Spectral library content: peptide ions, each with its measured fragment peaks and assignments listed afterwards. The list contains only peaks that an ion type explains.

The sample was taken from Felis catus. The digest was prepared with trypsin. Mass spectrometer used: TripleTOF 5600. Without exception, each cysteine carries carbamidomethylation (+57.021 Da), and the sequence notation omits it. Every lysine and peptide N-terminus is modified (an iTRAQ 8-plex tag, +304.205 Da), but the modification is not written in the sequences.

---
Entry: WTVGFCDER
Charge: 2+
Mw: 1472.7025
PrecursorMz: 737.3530
ms2:
  175.119: 42  # y1
  304.159: 100  # y2
  305.212: 19  # whole tag
  463.290: 15  # a1
  491.289: 24  # b1
  592.331: 13  # b2
  783.318: 14  # y6
  882.390: 10  # y7
  983.437: 32  # y8
  1170.567: 24  # b7
Certainty: confident